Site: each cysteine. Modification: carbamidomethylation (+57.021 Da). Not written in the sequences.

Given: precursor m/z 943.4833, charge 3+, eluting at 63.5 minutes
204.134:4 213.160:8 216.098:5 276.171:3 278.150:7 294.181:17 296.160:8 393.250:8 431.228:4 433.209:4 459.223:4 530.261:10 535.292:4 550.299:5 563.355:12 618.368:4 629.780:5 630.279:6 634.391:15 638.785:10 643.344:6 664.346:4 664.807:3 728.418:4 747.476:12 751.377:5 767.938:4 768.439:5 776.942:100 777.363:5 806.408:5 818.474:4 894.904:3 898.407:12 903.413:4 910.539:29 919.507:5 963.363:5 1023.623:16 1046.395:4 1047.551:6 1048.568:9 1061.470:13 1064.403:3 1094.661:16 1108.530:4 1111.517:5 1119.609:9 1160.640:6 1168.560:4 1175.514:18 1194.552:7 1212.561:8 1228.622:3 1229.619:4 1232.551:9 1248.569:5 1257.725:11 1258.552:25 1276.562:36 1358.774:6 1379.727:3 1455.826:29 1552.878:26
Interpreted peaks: y2 +FK at 294.181; y3 +V at 393.250; y5 +GL at 563.355; y6 +A at 634.391; y7 +I at 747.476; y8 +Y at 910.539; y9 +I at 1023.623; y10 +A at 1094.661; y11 +Y at 1257.725; y12 +T at 1358.774; y13 +P at 1455.826; y13++ at 728.418; y14 +P at 1552.878; y14++ at 776.942; b2 +LV at 213.160; b5 +AEH at 550.299; b6 +N at 664.346; b7 +S at 751.377; b8 +M[+15.9949] at 898.407; b9 +Y at 1061.470; b10 +N at 1175.514; b11 +T at 1276.562; b11++ at 638.785; b16++ at 903.413; y2-H2O at 276.171; y14-H2O++ at 767.938; b10-CH4SO at 1111.517; b11-CH4SO at 1212.561; b11-H2O at 1258.552; b11-H2O++ at 629.780; b14-H2O++ at 777.363; b16-NH3++ at 894.904; a11 at 1248.569; int. NT at 216.098; int. TPP-H2O at 278.150; int. TPP at 296.160; int. PTYA at 433.209; int. PPTY at 459.223; int. PPTYA at 530.261; int. PPTYAI at 643.344; b11-H2O++ iso1 at 630.279; y14-H2O++ iso1 at 768.439
Matches:
  LVAEHNSM[+15.9949]YNTPPTYAIYIAGLVFK (0.99)
Modifications: oxidation on M8 | Elemental formula: C132H198N30O37S | Precursor error: +0.9 ppm | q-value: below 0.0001 | Precursor neutral mass: 2827.428 Da

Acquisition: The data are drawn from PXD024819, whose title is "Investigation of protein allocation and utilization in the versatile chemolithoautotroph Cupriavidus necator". The material is from Cupriavidus necator H16. Sample details: strain: H16 (DSM 428); genome: GCA_000009285.2; material: whole cells; setting: chemostat steady state; medium: minimal medium, ammonium limitation (fructose carbon source); dilution rate: 0.20 per hour. The digestion used trypsin. The spectra come from Q Exactive HF, and fragmentation was by HCD.